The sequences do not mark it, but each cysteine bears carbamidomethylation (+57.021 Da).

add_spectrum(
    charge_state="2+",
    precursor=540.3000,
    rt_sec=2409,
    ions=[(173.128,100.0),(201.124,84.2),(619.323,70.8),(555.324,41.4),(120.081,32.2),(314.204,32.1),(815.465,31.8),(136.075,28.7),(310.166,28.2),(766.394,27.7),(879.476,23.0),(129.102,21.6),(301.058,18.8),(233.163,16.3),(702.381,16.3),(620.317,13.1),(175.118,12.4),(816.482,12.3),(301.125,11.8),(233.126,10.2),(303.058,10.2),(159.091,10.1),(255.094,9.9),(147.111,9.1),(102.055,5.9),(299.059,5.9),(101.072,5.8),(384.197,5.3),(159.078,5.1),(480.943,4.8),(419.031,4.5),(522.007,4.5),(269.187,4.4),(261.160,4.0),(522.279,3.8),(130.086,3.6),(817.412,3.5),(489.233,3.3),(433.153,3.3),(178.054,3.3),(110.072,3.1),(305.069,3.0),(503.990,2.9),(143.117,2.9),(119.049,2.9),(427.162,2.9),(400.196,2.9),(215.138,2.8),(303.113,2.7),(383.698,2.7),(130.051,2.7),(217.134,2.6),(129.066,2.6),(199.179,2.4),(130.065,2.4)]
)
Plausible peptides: {"TVLFPSIM[Oxidation]R": "98%"}
Calculated mass: 1078.5845 Da
Mass error: +0.9 ppm
Matched intensity: 61%
From protein: Putative adenine deaminase YerA (yerA, O34909)
Organism: Bacillus subtilis
Order not fixed by the main ion series: T1-V2, S6-M8
What each peak is: 175.12: y1, 522.28: y4, 619.32: y5, 310.17: y5²⁺, 766.39: y6, 383.70: y6²⁺, 879.48: y7, 201.12: b2, 314.20: b3, 555.32: y5-CH4SO, 173.13: a2, 233.16: internal LF-CO, 261.16: internal LF, 120.08: Imm-F

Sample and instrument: Organism: Bacillus subtilis. Conditions of this sample: strain: NCIB3610. Proteins were proteolysed with trypsin. Acquisition instrument: Q Exactive.